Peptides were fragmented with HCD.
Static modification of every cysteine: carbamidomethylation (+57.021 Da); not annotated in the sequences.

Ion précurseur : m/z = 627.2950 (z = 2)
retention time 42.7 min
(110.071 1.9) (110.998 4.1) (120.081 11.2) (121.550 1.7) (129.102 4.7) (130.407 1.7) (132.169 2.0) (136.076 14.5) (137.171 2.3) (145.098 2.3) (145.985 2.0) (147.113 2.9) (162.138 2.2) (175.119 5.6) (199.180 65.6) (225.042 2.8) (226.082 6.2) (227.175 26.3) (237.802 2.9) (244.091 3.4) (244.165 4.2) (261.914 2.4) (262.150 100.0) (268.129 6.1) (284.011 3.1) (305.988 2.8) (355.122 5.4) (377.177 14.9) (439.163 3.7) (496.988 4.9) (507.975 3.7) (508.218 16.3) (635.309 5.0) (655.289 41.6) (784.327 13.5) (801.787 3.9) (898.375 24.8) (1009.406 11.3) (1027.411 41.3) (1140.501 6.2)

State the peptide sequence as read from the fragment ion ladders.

With m/z 627.2950 and charge 2+, the precursor has a neutral mass of 1252.575 Da.

y ions: C-terminus first, starting mass water plus a proton (19.018):
y1 175.119: +156.101 = R
y2 262.150: +87.031 = S
y3 377.177: +115.027 = D
y4 508.218: +131.041 = M
y5 655.289: +147.071 = F
y6 784.327: +129.038 = a mass that would fit E
y7 898.375: +114.048 = N
y8 1027.411: +129.036 = E
y9 1140.501: +113.090 = L/I
Step from the last y ion to MH+: 113.08 = L/I

Sequence with mass gaps: LLEN{129.038}FMDSR. Any L could be I.

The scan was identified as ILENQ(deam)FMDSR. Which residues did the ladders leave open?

129.038: Q(deam), 129.043 by calculation
Calculated mass 1252.576 Da; observed 1252.575 Da.

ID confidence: high
Identified fragments: 120.08 imm(F); 175.12 y1; 199.18 a2; 226.08 internal-EN-18; 227.18 b2; 244.09 internal-EN; 262.15 y2; 377.18 y3; 508.22 y4; 655.29 y5; 784.33 y6; 898.38 y7; 1009.41 y8-18; 1027.41 y8; 1140.50 y9